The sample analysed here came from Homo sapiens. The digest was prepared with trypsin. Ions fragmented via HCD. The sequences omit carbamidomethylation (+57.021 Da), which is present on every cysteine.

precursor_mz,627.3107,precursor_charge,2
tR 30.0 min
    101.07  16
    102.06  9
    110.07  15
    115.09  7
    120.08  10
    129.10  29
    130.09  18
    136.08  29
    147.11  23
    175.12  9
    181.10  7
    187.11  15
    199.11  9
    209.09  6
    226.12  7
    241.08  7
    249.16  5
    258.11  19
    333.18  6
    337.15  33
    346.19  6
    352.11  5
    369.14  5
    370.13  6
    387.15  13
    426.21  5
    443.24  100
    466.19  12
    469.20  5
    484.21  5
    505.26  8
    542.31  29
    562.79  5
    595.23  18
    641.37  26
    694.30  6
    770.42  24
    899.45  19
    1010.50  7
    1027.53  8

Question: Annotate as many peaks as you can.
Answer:
443.24,y5
337.15,b3-H2O
542.31,y6
641.37,y7
770.42,y8
258.11,internal-QE
899.45,y9
595.23,b5-H2O
101.07,Q immonium
387.15,internal-QEE
466.19,b4-H2O
199.11,a2
175.12,y1
102.06,a1
505.26,y10-H2O++
1027.53,y10
226.12,internal-PQ
1010.50,y10-NH3
209.09,b2-H2O
694.30,b6-H2O
346.19,y4
562.79,y11++
426.21,y5-NH3
484.21,b4
369.14,internal-QEE-H2O

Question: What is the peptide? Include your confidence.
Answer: EPQEEVVPGGGR (very high, 99%)

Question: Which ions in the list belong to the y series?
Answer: y1, y4, y5, y6, y7, y8, y9, y10 and y11.

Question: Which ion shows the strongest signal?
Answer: At m/z 443.24: y5, corresponding to the last 5 residues (PGGGR), charge 1+.

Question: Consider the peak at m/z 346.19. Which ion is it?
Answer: The peak at m/z 346.19 comes from y4, that is, the last 4 residues (GGGR), charge 1+.